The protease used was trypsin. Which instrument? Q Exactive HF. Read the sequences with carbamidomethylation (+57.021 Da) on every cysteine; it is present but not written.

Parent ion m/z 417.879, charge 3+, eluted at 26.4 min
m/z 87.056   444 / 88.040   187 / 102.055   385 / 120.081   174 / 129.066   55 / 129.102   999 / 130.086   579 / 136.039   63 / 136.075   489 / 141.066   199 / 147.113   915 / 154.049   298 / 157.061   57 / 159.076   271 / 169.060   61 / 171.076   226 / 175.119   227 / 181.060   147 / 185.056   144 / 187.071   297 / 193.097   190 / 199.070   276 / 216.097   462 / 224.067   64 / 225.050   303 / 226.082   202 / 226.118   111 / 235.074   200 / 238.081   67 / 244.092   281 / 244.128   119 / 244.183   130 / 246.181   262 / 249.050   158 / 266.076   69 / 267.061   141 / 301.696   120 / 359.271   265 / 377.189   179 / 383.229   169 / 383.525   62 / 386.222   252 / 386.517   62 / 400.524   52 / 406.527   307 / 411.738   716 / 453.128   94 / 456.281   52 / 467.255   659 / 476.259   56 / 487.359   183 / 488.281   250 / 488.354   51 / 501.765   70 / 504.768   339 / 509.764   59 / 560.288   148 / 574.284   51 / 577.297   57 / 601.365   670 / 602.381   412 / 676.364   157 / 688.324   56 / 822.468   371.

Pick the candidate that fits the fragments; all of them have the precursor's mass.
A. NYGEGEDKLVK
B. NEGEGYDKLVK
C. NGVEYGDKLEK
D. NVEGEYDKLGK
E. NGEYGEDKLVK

It is B, NEGEGYDKLVK. How many b and y ions match? 7 for A, 12 for B, 1 for C, 1 for D and 8 for E.

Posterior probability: 99%
Labelled peaks: 129.102 is y1-18; 147.113 is y1; 411.738 is y7^2+; 467.255 is y8-18^2+; 130.086 is y1-17; 136.075 is imm. Y; 216.097 is a2; 87.056 is a1; 602.381 is y5; 102.055 is imm. E; 822.468 is y7; 504.768 is y9^2+; 187.071 is int(EG); 244.092 is b2; 159.076 is int(EG-28); 246.181 is y2; 226.082 is b2-18; 88.040 is imm. D; 487.359 is y4; 383.229 is y6^2+; 560.288 is y10-18^2+; 244.183 is y4^2+; 301.696 is y5^2+; 244.128 is int(DK); 169.060 is int(EG-18); 476.259 is y8^2+; 456.281 is int(DKLV)